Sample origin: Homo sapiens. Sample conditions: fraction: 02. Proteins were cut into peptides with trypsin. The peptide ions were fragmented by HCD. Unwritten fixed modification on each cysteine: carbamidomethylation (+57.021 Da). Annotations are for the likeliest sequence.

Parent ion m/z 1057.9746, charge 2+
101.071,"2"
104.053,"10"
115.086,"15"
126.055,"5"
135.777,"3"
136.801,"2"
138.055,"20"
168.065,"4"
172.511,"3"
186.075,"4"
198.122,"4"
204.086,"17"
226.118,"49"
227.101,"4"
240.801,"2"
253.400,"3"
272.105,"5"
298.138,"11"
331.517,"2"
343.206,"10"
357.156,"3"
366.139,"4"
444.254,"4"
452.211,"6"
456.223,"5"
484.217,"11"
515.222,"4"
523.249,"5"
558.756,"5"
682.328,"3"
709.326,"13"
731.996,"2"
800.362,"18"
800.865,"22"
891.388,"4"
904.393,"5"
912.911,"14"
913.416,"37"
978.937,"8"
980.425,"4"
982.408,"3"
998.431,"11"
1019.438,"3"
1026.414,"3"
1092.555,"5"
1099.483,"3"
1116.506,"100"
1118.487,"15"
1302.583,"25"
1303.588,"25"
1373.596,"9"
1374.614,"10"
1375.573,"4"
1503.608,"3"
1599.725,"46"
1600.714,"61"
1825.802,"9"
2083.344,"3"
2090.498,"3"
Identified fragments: 1116.51 [y11]; 226.12 [internal PGA]; 1599.73 [y15]; 913.42 [y17²⁺ M+1]; 1303.59 [y12 M+1]; 1302.58 [y12]; 800.87 [y15²⁺ M+1]; 800.36 [y15²⁺]; 912.91 [y17²⁺]; 709.33 [internal PQPEAW]; 998.43 [b9]; 298.14 [internal PEA]; 484.22 [internal PEAW]; 343.21 [y3]; 104.05 [imm. M]; 1373.60 [y13]; 452.21 [internal PQPE]; 272.11 [b3-H2O]; 904.39 [y17-NH3²⁺]; 523.25 [internal PQPEA]; 558.76 [y11²⁺]; 444.25 [y4]; 891.39 [y8]; 980.43 [b9-H2O]; 515.22 [b5]; 1099.48 [y11-NH3]; 357.16 [internal MPQ]; 1019.44 [y10]; 101.07 [imm. Q]
Proposed peptide: GTMPQPEAWPGASCAETPAR picked at isotope +1 90%
Elemental formula: C89H136N26O30S2
Intensity explained: 67%
Organism: Homo sapiens
Stretches of unproven order: G1-M3, P4-Q5, P6-E7, G11-A12, S13-E16, P18-R20